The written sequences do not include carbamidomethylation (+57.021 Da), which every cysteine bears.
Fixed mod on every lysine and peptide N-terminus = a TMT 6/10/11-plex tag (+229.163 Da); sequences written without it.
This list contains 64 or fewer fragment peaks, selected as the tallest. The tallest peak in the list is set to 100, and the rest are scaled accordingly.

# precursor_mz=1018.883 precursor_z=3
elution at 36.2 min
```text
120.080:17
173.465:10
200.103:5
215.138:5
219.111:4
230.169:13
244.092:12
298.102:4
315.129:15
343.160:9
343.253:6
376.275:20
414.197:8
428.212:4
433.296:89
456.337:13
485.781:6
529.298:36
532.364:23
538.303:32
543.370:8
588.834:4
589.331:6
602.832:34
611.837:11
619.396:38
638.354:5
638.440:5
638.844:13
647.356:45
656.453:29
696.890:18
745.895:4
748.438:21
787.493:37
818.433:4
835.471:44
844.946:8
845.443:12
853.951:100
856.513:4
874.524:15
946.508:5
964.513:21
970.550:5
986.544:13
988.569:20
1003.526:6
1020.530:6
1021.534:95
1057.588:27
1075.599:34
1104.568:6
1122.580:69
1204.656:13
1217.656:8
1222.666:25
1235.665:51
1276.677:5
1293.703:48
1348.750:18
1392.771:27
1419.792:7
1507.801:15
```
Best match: LISIMSNSFAVDQAILTGESESVGK
ID confidence: 0.99
Next best: -
Mods: only the fixed ones; Calculated monoisotopic mass: 3053.6360 Da; Cleavages seen: 24 of 24; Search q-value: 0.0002; Protein match: Calcium-transporting ATPase (CTHT_0054200, G0SBN4); Position in protein: 162-186; Neutral mass: 3053.627 Da; Residues the ladder does not order: none
Labelled peaks: [(376.275, "y1"), (433.296, "y2"), (532.364, "y3"), (619.396, "y4"), (748.438, "y5"), (835.471, "y6"), (964.513, "y7"), (1021.534, "y8"), (1122.580, "y9"), (1235.665, "y10"), (1348.750, "y11"), (1419.792, "y12"), (343.253, "b1"), (456.337, "b2"), (543.370, "b3"), (656.453, "b4"), (787.493, "b5"), (874.524, "b6"), (988.569, "b7"), (1075.599, "b8"), (1222.666, "b9"), (1293.703, "b10"), (1392.771, "b11"), (1507.801, "b12"), (946.508, "y7-18"), (1003.526, "y8-18"), (1104.568, "y9-18"), (1217.656, "y10-18"), (638.440, "b4-18"), (856.513, "b6-18"), (970.550, "b7-18"), (1057.588, "b8-18"), (1204.656, "b9-18"), (1276.677, "b10-17"), (200.103, "int. QA"), (215.138, "int. LT"), (219.111, "int. FA"), (244.092, "int. DQ"), (315.129, "int. DQA"), (343.160, "int. VDQ"), (414.197, "int. AVDQ"), (428.212, "int. DQAI"), (120.080, "imm. F"), (230.169, "intact tag")]

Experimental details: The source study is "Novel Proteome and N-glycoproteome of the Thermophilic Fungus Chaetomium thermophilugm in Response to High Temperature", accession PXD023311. Sample organism: Thermochaetoides thermophila. The study asks how the thermophilic fungus Chaetomium thermophilum adapts to high temperature. Mycelia grown for 3 days at the minimum, optimum and maximum growth temperatures (30, 50 and 55 °C) were compared by TMT-labelled quantitative proteomics and HILIC-enriched N-glycoproteomics. Conditions of this sample: strain: CGMCC 3.17990; material: mycelium; medium: CCM medium; time: 3 days growth; temperature: 30, 50 and 55 °C mixed in one TMT set; fraction: 10. The digestion used trypsin. Measured on Q Exactive Plus (HCD).